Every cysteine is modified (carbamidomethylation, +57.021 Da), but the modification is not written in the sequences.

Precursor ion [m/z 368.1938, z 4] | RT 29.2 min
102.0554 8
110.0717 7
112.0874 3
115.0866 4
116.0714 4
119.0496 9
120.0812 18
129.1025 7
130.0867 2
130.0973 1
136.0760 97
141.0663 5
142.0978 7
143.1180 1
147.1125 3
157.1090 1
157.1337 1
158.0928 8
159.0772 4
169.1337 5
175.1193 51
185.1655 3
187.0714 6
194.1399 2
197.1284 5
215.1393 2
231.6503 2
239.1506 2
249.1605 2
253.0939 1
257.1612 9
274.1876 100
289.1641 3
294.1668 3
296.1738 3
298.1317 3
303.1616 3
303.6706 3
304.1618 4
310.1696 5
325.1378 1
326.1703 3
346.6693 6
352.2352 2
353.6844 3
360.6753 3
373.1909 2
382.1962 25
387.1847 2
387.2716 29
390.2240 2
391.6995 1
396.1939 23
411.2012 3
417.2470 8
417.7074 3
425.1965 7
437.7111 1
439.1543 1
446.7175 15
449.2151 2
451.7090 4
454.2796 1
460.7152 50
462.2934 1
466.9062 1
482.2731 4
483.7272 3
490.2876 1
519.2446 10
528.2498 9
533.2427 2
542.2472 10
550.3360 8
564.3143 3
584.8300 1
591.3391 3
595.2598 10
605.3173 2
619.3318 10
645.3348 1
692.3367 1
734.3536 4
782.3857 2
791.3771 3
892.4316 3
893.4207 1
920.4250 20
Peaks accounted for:
y1: 175.12
y2: 274.19
y3: 387.27
y3^2: 194.14
y4: 550.34
y9^2: 584.83
y9^3: 390.22
y11^3: 466.91
b2: 187.07
b4: 439.15
b5: 595.26
b5^2: 298.13
b7: 791.38
b7^2: 396.19
b8: 920.43
b8^2: 460.72
b9^2: 542.25
y1-18: 157.11
y1-17: 158.09
y2-17: 257.16
b7-18^2: 387.18
b8-18^2: 451.71
b9-18^2: 533.24
a2: 159.08
a8: 892.43
internal PV-28: 169.13
internal PV: 197.13
internal DH: 253.09
internal HR: 294.17
internal PVE: 326.17
internal RPVE: 482.27
internal HRPV: 490.29
Imm-E: 102.06
Imm-H: 110.07
Imm-R-17: 112.09
Imm-Y: 136.08
Interpretation: ADDHRPVEYLVR
How sure: very strong
Modifications: none
Molecular formula: C64H100N20O20
Share of listed intensity explained: 68%
Bonds covered: 10 of 11
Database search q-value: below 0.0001
Precursor neutral mass: 1468.746 Da
Order not fixed by the main ion series: P6-V7

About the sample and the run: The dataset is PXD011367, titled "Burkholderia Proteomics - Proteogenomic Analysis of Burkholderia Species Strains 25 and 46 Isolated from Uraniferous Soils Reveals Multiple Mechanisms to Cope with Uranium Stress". Organism: Burkholderia sp. H5.7(2011). Sample conditions: strain: SRS-46; genome: SAMN08567954; material: cells; treatment: uranyl nitrate; dose: 1000 µM uranium; time: 1 day; medium: 4 M medium with 0.04% yeast extract. Proteins were cut into peptides with trypsin. The data come from Q Exactive.